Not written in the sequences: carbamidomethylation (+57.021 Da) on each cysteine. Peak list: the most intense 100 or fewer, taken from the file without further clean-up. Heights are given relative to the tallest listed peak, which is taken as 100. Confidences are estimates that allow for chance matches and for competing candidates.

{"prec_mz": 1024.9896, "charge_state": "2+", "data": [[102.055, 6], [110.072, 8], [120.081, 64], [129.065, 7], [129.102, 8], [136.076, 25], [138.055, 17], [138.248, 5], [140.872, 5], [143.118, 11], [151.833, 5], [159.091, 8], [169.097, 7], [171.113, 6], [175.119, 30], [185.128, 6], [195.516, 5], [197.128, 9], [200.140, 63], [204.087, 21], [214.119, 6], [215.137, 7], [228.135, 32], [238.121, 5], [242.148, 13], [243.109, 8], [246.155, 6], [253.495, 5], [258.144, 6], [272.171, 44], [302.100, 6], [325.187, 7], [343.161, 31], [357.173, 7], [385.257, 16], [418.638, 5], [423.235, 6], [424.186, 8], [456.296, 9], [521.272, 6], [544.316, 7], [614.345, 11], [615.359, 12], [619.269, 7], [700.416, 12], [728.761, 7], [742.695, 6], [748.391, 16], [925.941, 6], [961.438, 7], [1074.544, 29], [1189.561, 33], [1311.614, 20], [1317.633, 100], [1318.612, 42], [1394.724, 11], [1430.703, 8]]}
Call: AVFDDALGADVCDMLALPR
ID confidence: 99%
Chemical formula: C88H141N23O29S2
Monoisotopic mass: 2047.9707 Da
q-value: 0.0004
Neutral mass: 2047.965 Da
Residues whose order the peaks leave open: A1-V2, F3-A6, G8-A9, V11-D13, M14-L15
Peaks accounted for:
120.081 → immonium F
129.065 → internal GA
143.118 → a2
171.113 → b2
175.119 → y1
185.128 → internal AL
242.148 → internal ALG
272.171 → y2
302.100 → internal DDA
343.161 → internal GADV
385.257 → y3
456.296 → y4
619.269 → b6
700.416 → y6
1074.544 → y9
1189.561 → y10
1317.633 → y12
1430.703 → y13

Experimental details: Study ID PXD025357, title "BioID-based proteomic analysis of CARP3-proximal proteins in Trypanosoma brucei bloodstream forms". Species sampled: Trypanosoma brucei. Protein digestion was performed with trypsin. The spectra were recorded on Q Exactive. Peaks come from MaxQuant's processed lists, in which most multiply charged fragments are given as 1+.